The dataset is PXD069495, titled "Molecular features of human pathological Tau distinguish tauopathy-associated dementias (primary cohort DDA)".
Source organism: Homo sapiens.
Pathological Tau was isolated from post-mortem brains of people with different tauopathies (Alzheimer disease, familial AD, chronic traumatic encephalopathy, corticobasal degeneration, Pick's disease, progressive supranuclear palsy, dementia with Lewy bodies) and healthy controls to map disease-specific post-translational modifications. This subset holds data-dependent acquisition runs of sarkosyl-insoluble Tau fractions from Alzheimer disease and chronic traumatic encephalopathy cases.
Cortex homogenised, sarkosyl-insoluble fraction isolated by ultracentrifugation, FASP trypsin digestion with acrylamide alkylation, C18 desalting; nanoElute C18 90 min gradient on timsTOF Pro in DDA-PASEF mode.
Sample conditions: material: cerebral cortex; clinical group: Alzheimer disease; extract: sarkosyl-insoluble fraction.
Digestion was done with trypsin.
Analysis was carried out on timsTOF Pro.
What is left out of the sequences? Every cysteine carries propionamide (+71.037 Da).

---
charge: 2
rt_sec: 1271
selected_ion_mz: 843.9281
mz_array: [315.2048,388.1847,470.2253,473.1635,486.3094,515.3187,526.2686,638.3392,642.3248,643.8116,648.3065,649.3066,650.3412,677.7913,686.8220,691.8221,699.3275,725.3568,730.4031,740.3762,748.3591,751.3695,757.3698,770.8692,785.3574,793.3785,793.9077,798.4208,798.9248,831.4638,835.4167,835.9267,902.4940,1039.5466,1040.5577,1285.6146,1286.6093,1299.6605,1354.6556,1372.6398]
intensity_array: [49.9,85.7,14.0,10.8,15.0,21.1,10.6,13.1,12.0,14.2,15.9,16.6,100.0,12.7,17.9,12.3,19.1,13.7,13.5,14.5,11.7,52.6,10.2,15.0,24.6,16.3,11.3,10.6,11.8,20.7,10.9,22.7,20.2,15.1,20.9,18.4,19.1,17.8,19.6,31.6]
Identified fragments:
650.3412  y13++
388.1847  b4
751.3695  y15++
315.2048  y3
1372.6398  b14
785.3574  b7
515.3187  y5
831.4638  y9
902.4940  y10
1354.6556  b14-H2O
1286.6093  b13 isotope
699.3275  y14-NH3++
1285.6146  b13
686.8220  b14++
1299.6605  y13
648.3065  b6
1039.5466  y11
770.8692  b16++
470.2253  b9-H2O++
730.4031  y8
835.4167  parent-NH3++
Likeliest peptide: GKSDPYHATSGALSPAK, probability 0.99
PTMs: none
Chemical formula: C73H115N21O25
Calculated monoisotopic mass: 1685.8373 Da
Precursor error: +2.6 ppm
Share of listed intensity explained: 70%
Cleavages seen: 10 of 16
Protein: Gap junction alpha-1 protein (GJA1, P17302)